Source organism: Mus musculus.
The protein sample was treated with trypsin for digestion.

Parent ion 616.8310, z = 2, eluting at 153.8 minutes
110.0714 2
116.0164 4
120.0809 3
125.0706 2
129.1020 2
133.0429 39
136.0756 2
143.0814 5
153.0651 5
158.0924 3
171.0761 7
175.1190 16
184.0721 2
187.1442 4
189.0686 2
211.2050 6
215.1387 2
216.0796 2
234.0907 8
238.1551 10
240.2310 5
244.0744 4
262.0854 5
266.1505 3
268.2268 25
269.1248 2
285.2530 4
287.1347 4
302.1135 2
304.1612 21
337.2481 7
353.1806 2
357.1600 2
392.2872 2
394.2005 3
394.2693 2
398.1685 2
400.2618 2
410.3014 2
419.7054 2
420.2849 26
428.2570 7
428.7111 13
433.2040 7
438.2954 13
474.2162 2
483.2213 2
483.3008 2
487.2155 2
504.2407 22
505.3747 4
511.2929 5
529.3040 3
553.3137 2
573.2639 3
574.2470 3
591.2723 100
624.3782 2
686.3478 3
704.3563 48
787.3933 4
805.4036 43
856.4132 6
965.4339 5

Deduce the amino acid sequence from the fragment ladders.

Precursor neutral mass is 1231.647 Da (m/z 616.8310, charge state 2+).

y ions in order from the C-terminus, measured from water plus a proton (19.018):
y1 175.1190: +156.1012 = R
y2 304.1612: +129.0422 = E
y3 433.2040: +129.0428 = E
y4 504.2407: +71.0367 = A
y5 591.2723: +87.0316 = S
y6 704.3563: +113.0840 = L/I
y7 805.4036: +101.0473 = T
y8 965.4339: +160.0303 = C(+57.02)
Spacing between the final y ion and MH+: 267.22 = G with the terminal +210.20

Take a proton (1.007) as the start and read the b series from the N-terminus:
b1 268.2268: +267.2195 = G with the terminal +210.20
b2 428.2570: +160.0302 = C(+57.02)
b3 529.3040: +101.0470 = T

Assigned peptide [Myristoyl]-GC[Carbamidomethyl]TLSAEER, theoretical mass 1231.648 Da. Telling L from I takes more than these masses.

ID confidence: 90%
Peak assignments:
y1+	175.12
y2+	304.16
y3+	433.20
y4+	504.24
y5+	591.27
y6+	704.36
y7+	805.40
y8+	965.43
y8++	483.22
b1+	268.23
b2+	428.26
b3+	529.30
y1-NH3+	158.09
y2-NH3+	287.13
y4-NH3+	487.22
y5-H2O+	573.26
y5-NH3+	574.25
y6-H2O+	686.35
y7-H2O+	787.39
y7-H2O++	394.20
y8-H2O++	474.22
b3-H2O+	511.29
b4-H2O+	624.38
a1+	240.23
a2+	400.26
internal-TL-CO	187.14
internal-TL	215.14
internal-C[Carbamidomethyl]T-CO	234.09
internal-C[Carbamidomethyl]T-H2O	244.07
internal-C[Carbamidomethyl]T	262.09
imm(C(cam))	133.04